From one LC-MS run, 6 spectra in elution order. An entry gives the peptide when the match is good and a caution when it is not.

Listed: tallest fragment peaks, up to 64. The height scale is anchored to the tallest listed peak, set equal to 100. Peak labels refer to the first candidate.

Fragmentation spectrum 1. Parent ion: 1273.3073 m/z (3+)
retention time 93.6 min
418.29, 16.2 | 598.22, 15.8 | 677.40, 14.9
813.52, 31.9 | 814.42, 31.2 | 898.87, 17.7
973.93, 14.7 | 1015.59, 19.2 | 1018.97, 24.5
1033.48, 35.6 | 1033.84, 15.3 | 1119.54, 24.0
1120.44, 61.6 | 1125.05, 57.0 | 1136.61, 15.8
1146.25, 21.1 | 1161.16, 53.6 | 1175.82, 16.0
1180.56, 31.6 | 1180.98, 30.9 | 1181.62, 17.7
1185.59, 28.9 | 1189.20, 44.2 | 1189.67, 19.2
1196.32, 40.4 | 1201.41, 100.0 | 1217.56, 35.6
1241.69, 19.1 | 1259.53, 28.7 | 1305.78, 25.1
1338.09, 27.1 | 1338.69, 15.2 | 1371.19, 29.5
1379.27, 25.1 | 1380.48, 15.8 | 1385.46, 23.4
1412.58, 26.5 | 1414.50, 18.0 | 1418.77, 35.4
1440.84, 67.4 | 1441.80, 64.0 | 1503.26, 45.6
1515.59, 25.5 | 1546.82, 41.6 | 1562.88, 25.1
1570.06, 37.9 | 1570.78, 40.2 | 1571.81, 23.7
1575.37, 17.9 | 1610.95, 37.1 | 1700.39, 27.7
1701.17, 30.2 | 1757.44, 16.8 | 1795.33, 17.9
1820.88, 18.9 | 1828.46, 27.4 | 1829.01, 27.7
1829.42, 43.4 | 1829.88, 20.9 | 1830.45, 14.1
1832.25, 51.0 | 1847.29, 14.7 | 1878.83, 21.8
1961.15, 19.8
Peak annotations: 598.22 y2 +FK[TMTpro] | 813.52 y5 +SGA | 1033.48 y7 +GY | 1180.56 y8 +F | 1440.84 y10 +PY | 1570.06 y11 +E | 418.29 b1 +[TMTpro]-L | 677.40 b3 +C[Carbamidomethyl]V | 1136.61 b8 | 973.93 b12++ | 1125.05 b15++ +SSQ | 1189.67 b16++ +E | 1503.26 b21++ | 1546.82 b22++ +S | 1575.37 b23++ +G | 1610.95 b24++ +A | 1015.59 y7-H2O | 1119.54 b8-NH3 | 1441.80 y10 isotope
Leading candidate: [TMTpro]-LC[Carbamidomethyl]VGTGEN[Deamidated]K[TMTpro]C[Carbamidomethyl]AFSSQEPYFGYSGAFK[TMTpro] 0.60; or [TMTpro]-LC[Carbamidomethyl]VGTGENK[TMTpro]C[Carbamidomethyl]AFSSQ[Deamidated]EPYFGYSGAFK[TMTpro] 0.15
Positional isomers that this scan does not fully resolve.

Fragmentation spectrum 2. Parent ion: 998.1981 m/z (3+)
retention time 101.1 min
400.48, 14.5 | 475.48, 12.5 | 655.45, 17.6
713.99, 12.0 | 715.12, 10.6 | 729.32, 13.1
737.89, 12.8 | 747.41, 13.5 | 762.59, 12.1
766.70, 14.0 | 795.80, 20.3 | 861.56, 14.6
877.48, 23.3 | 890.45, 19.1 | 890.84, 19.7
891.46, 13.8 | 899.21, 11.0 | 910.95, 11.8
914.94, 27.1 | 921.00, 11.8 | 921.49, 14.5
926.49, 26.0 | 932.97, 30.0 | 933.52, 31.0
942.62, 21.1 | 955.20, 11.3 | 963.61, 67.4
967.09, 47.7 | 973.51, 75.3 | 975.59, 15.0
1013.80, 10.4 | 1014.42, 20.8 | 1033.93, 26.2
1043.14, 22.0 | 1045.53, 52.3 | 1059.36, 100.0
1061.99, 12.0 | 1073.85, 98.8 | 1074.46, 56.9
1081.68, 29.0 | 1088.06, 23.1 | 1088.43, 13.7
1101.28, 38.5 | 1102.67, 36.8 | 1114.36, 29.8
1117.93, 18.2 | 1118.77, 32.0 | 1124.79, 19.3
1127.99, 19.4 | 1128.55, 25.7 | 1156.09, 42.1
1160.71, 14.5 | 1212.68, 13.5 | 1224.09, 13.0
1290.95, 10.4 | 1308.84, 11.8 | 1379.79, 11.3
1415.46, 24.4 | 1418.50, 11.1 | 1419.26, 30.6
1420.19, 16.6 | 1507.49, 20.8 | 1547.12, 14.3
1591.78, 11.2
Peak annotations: 890.45 y4 | 1591.78 y11 | 1224.09 y20++ | 475.48 b2 +[TMTpro]-AV | 1013.80 b8 | 1043.14 b19-H2O++
Leading candidate: [TMTpro]-AVATVGPISVAMDAGHSSFQ[Deamidated]FYK[TMTpro] 0.25; or [TMTpro]-AVATVGPISVAMDAGHSSFQFYK[TMTpro] picked at isotope +1 0.05
The extra dalton could be deamidation or an isotope peak.

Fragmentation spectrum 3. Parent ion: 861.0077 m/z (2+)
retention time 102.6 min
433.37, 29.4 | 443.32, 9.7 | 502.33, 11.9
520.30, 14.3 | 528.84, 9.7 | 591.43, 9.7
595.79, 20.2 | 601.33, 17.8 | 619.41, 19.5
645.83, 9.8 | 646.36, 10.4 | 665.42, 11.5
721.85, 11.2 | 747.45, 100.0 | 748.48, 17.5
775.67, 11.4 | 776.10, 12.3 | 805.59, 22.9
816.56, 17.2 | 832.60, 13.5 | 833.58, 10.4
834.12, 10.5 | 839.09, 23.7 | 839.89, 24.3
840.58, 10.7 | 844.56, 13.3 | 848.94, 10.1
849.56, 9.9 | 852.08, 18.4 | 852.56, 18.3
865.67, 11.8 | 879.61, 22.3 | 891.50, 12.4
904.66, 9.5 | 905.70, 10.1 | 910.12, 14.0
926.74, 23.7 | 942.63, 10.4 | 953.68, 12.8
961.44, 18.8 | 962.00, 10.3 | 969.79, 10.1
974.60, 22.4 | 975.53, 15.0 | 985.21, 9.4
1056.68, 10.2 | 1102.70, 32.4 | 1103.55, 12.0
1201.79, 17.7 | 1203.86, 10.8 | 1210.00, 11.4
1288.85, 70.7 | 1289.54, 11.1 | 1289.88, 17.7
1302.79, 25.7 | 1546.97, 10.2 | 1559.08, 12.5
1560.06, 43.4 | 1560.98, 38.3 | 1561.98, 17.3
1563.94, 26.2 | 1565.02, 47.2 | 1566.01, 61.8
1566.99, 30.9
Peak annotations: 665.42 y5 | 974.60 y8 +IPV | 1102.70 y9 +Q | 1201.79 y10 +V | 1288.85 y11 +S | 433.37 b1 +[TMTpro]-Q | 520.30 b2 +S | 619.41 b3 +V | 747.45 b4 +Q | 1056.68 b7 +IPV | 1203.86 b8 +F | 1302.79 b9 +V | 1546.97 b11 +MI | 844.56 y7-NH3 | 502.33 b2-H2O | 591.43 a3 | 832.60 a5 | 601.33 b3-H2O or y10++ | 852.08 parent-H2O++ | 748.48 b4 isotope | 975.53 y8 isotope | 1103.55 y9 isotope
Leading candidate: [TMTpro]-QSVQIPVFVMIR 0.99
Cleavages seen: 8 of 11 | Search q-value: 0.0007

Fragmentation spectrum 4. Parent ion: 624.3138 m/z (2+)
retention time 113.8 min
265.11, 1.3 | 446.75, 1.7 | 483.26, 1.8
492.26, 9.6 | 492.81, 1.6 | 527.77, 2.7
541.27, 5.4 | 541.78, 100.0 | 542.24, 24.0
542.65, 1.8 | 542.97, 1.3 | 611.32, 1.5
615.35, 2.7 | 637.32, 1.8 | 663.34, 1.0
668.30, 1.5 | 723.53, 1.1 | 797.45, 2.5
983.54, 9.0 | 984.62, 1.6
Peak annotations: 797.45 b4 | 983.54 b5 +W | 492.26 b2-NH3 or b5++ | 615.35 parent-H2O++ | 984.62 b5 isotope
Leading candidate: [TMTpro]-FGQC[Carbamidomethyl]WVF 0.65

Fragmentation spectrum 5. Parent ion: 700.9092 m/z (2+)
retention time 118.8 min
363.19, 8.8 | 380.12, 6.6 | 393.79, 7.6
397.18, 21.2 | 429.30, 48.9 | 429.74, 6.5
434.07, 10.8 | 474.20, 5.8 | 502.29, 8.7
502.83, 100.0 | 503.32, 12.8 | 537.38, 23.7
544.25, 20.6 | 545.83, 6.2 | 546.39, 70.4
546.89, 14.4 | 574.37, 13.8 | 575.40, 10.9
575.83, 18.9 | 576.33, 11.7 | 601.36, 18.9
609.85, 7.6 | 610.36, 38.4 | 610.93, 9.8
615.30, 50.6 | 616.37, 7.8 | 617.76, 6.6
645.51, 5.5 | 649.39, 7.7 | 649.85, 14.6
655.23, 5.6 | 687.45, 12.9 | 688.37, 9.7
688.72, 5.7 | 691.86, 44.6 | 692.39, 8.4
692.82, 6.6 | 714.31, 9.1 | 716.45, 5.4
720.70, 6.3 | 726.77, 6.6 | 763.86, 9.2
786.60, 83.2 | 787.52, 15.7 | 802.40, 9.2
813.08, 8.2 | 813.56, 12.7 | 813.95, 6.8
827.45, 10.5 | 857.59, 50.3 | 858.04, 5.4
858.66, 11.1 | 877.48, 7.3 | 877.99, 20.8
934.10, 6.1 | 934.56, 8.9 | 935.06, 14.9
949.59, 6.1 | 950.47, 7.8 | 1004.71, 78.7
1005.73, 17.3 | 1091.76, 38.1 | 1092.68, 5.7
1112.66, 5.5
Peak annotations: 397.18 y3 +SQY | 544.25 y4 +F | 615.30 y5 +A | 714.31 y6 +V | 827.45 y7 +L | 574.37 b3 +[TMTpro]-GLV | 687.45 b4 +L | 786.60 b5 +V | 857.59 b6 +A | 1004.71 b7 +F | 1091.76 b8 +S | 380.12 y3-NH3 | 546.39 a3 | 691.86 parent-H2O++ | 616.37 y5 isotope | 787.52 b5 isotope | 1005.73 b7 isotope | 1092.68 b8 isotope
Leading candidate: [TMTpro]-GLVLVAFSQY 0.99
Cleavages seen: 6 of 9 | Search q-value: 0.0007

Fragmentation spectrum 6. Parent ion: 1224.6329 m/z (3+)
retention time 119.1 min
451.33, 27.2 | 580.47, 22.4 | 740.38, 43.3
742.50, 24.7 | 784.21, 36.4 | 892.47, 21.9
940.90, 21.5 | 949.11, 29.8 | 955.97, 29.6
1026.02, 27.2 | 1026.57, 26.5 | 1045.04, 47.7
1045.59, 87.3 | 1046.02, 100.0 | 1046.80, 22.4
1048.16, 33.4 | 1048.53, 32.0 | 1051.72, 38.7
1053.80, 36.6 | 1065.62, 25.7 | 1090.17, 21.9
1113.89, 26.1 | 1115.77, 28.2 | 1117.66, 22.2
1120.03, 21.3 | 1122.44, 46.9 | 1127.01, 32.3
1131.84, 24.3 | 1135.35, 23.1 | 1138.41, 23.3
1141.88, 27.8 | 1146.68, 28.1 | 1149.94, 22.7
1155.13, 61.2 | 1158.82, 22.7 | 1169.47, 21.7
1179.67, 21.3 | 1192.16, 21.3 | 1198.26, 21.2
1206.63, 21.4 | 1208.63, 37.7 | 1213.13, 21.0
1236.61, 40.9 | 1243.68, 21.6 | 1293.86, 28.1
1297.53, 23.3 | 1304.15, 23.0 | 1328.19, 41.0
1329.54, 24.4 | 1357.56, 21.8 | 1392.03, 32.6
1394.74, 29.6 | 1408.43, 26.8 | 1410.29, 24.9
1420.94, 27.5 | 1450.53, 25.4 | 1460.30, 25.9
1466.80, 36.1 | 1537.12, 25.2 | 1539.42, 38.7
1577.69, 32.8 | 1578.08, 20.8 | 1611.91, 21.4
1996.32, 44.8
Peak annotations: 451.33 y1 +K[TMTpro] | 740.38 y4 +SAM | 1577.69 y11 | 1127.01 y17++ | 1304.15 y21++ | 1065.62 b7 | 1122.44 b8 +G | 1236.61 b9 +N | 892.47 b14++ | 949.11 b15++ +L | 1048.16 b17++ +VV | 1155.13 b19++ +DV | 1466.80 b24++ | 1117.66 y17-H2O++ | 1208.63 a9
Leading candidate: [TMTpro]-DGFQLSLGNALFTDLVVDVQ[Deamidated]DTFMSAMK[TMTpro] 0.80

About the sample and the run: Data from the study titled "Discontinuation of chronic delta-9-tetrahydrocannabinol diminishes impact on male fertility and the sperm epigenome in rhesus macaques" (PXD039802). The sample was taken from Macaca mulatta. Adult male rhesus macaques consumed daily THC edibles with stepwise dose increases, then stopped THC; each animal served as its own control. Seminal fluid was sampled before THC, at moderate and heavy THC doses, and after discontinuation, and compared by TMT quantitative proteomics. The sample: run type: fraction series; material: seminal fluid; mixed conditions: pre-THC, moderate THC, heavy THC and post-discontinuation samples plus pooled reference. The peptides come from proteins digested with trypsin. Measurements were performed with Orbitrap Fusion as the instrument. Fragment tolerance: 0.5 m/z.